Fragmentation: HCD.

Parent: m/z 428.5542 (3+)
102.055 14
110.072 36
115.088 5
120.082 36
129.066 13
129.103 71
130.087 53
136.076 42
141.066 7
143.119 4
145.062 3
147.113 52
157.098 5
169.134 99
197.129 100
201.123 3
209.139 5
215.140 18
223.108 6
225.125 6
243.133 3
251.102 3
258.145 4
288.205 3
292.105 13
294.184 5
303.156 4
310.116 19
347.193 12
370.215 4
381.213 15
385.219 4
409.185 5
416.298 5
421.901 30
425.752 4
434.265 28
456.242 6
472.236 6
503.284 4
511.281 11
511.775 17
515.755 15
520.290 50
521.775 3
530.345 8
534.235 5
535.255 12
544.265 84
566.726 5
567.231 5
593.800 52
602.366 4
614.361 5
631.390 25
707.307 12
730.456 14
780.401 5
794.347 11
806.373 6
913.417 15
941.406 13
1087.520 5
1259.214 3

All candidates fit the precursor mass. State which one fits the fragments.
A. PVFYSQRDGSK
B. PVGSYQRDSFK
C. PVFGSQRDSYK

It's B: PVGSYQRDSFK.

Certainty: near certain
Fragment ions: b2 (197.13), a2 (169.13), y9^2 (544.27), y1-18 (129.10), y1-17 (130.09), y10^2 (593.80), y1 (147.11), imm(Y) (136.08), imm(F) (120.08), y8^2 (515.76), y3 (381.21), y9-18^2 (535.26), y7^2 (472.24), internal-SY-28 (223.11), y6 (780.40), y9 (1087.52), internal-VG (157.10), y2 (294.18), internal-GS (145.06), internal-SY (251.10)